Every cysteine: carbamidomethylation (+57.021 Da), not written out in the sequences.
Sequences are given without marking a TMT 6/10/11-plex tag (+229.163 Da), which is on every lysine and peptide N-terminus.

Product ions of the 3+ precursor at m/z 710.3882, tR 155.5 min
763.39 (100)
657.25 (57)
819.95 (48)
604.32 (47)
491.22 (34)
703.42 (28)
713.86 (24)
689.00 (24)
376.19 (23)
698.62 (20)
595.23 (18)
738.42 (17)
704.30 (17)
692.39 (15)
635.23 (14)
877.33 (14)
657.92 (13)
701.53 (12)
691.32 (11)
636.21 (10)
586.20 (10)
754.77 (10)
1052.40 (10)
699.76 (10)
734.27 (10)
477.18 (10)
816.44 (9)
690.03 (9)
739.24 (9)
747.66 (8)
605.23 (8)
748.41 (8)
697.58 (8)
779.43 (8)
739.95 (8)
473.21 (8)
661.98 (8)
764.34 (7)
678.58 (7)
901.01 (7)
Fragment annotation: 763.39 [b_11++], 657.25 [b_9++], 819.95 [b_12++], 604.32 [y_3], 491.22 [y_2], 703.42 [y_4], 713.86 [b_10++], 376.19 [y_1], 595.23 [b_3], 692.39 [b_4], 877.33 [b_13++], 1052.40 [b_7], 816.44 [y_5], 605.23 [y_3 iso1], 473.21 [y_2-H2O]
Putative peptide: AFFPNM[+15.9949]VNM[+15.9949]IVLDK - 0.99
PTMs: oxidation on M6 and oxidation on M9 | Explained intensity: 62% | Source protein: Protein-arginine deiminase type-2 (PADI2, Q9Y2J8) | Position in protein: 583-596 | Measured neutral mass: 2128.143 Da | Residues the ladder does not order: A1-F3, N5-V7, N8-M9

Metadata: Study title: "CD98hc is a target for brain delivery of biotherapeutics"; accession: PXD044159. The sample material stems from Homo sapiens. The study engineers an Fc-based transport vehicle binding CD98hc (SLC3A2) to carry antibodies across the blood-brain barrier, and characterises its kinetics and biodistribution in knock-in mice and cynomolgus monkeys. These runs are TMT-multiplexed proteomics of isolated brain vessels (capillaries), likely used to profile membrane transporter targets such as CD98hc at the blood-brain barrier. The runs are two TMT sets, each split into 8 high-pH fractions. Peptides were generated by digestion with trypsin. Mass spectrometer Orbitrap Fusion, fragmentation CID. Fragment tolerance: 0.5 m/z.